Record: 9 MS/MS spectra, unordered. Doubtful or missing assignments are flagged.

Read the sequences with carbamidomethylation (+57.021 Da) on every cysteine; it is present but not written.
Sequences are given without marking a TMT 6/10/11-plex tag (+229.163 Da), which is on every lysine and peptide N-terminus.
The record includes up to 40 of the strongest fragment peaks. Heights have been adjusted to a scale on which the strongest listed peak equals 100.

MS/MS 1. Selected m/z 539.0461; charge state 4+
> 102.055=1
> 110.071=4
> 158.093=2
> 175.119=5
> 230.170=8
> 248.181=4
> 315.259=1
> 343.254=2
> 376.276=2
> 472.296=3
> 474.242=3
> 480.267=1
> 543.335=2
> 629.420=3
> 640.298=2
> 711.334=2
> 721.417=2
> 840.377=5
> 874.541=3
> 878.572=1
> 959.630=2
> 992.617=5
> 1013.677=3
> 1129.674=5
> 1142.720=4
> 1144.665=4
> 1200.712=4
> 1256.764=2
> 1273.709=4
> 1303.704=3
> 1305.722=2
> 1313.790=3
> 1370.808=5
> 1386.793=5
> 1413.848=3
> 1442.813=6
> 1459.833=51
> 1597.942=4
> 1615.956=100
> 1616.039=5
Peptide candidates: unassigned
Observed mass: 2152.155 Da

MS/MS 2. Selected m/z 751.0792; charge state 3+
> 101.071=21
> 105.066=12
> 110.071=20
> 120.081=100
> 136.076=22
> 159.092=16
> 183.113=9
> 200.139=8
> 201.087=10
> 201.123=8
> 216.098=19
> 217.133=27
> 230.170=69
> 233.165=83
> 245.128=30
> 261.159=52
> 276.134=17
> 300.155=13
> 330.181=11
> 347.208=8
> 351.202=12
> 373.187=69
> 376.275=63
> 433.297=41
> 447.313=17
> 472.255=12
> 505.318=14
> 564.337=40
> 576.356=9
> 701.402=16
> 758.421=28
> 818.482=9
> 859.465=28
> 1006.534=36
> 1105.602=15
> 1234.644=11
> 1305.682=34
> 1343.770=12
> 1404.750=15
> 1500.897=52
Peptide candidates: unidentified
Observed mass: 2250.216 Da

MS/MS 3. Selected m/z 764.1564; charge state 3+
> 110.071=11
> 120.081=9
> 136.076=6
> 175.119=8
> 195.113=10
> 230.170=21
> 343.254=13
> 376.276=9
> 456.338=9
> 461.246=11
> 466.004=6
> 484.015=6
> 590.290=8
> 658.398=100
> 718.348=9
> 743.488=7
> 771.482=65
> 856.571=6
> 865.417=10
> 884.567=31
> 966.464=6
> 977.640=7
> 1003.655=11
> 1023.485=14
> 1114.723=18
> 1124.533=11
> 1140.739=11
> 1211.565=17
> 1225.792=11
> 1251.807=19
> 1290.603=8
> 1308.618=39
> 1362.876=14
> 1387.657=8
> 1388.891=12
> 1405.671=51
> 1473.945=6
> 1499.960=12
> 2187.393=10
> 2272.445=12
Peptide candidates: unknown
Observed mass: 2289.447 Da

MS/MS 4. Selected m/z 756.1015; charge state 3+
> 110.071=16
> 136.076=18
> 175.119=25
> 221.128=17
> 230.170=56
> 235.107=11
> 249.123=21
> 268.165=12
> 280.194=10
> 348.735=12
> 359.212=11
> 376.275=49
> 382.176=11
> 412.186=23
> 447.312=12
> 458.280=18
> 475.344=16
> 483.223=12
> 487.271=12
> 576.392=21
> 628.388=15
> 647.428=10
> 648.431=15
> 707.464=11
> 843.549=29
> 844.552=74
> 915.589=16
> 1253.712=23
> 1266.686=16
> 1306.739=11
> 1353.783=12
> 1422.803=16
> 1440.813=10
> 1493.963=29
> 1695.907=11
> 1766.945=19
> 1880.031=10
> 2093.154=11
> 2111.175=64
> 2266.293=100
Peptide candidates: unidentified
Observed mass: 2265.283 Da

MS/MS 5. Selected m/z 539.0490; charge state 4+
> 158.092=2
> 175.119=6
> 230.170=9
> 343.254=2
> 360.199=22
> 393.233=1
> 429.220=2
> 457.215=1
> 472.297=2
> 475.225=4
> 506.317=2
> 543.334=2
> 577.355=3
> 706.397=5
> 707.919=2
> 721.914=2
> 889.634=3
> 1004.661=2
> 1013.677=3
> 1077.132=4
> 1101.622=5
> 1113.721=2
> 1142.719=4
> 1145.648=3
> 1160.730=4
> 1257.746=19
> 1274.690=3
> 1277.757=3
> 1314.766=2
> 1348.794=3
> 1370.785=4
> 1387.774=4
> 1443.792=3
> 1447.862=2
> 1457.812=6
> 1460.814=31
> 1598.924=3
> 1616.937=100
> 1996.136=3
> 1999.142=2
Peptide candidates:
- FSNDLSLCLPVFSRLR: 25%
Observed mass: 2152.167 Da
Annotation:
> 158.092=2 <y1-17>
> 175.119=6 <y1>
> 230.170=9 <whole tag>
> 343.254=2 <n/a>
> 360.199=22 <n/a>
> 393.233=1 <n/a>
> 429.220=2 <n/a>
> 457.215=1 <n/a>
> 472.297=2 <n/a>
> 475.225=4 <n/a>
> 506.317=2 <n/a>
> 543.334=2 <n/a>
> 577.355=3 <n/a>
> 706.397=5 <n/a>
> 707.919=2 <n/a>
> 721.914=2 <y12-18^2+>
> 889.634=3 <n/a>
> 1004.661=2 <n/a>
> 1013.677=3 <n/a>
> 1077.132=4 <n/a>
> 1101.622=5 <n/a>
> 1113.721=2 <n/a>
> 1142.719=4 <n/a>
> 1145.648=3 <n/a>
> 1160.730=4 <n/a>
> 1257.746=19 <n/a>
> 1274.690=3 <n/a>
> 1277.757=3 <n/a>
> 1314.766=2 <n/a>
> 1348.794=3 <n/a>
> 1370.785=4 <n/a>
> 1387.774=4 <n/a>
> 1443.792=3 <y12-17>
> 1447.862=2 <n/a>
> 1457.812=6 <n/a>
> 1460.814=31 <y12>
> 1598.924=3 <n/a>
> 1616.937=100 <n/a>
> 1996.136=3 <n/a>
> 1999.142=2 <n/a>

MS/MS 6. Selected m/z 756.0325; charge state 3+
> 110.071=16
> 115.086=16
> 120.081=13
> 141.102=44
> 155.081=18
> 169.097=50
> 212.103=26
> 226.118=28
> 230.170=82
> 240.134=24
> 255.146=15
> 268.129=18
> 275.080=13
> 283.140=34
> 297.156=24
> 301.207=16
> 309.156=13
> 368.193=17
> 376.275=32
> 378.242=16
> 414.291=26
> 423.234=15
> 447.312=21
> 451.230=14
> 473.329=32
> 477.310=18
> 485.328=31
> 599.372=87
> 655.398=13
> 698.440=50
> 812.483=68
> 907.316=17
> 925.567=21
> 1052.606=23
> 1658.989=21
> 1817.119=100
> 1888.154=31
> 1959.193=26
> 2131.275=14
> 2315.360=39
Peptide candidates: unidentified
Observed mass: 2265.076 Da

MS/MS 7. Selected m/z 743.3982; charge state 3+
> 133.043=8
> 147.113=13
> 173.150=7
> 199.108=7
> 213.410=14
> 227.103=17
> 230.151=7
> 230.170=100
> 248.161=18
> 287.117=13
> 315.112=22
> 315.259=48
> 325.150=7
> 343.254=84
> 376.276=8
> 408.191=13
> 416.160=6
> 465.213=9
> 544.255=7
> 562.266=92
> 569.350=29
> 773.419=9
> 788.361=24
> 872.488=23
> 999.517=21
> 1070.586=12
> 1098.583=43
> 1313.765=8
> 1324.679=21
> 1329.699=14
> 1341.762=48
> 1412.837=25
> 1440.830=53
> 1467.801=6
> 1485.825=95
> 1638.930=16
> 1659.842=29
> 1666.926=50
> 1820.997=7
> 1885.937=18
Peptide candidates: unassigned
Observed mass: 2227.173 Da

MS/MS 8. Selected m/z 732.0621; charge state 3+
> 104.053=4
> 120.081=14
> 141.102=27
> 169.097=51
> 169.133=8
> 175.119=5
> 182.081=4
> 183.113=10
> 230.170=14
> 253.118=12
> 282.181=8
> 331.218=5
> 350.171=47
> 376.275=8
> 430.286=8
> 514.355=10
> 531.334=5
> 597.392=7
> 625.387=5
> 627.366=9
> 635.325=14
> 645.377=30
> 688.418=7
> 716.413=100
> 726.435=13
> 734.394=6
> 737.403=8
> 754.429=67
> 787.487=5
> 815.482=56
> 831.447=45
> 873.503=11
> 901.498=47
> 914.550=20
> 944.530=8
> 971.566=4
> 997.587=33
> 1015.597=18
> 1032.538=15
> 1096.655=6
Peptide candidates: not identified
Observed mass: 2193.164 Da

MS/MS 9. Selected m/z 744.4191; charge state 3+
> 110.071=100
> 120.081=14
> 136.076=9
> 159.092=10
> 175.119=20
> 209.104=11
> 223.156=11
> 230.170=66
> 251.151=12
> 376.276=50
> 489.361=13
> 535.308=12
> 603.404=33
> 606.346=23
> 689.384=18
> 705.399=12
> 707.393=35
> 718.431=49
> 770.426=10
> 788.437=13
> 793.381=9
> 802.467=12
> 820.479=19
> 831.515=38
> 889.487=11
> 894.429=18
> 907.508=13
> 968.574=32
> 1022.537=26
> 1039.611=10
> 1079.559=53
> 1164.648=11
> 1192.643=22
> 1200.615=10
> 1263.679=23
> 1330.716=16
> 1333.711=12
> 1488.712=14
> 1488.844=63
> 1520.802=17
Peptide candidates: unknown
Observed mass: 2230.235 Da

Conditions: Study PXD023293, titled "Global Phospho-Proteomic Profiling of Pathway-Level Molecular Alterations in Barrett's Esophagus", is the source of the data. Species of origin: Homo sapiens. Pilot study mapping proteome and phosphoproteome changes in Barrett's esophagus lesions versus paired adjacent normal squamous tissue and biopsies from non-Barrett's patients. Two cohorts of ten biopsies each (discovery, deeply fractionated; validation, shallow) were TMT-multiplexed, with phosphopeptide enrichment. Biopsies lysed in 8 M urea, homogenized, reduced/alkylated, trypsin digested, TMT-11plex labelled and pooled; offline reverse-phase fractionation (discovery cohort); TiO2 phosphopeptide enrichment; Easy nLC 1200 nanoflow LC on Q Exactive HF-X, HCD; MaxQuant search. Protease used: trypsin. Tandem mass spectra were obtained on Q Exactive HF-X. Multiply charged fragments may be listed at their singly charged m/z, since the data were charge-deconvoluted.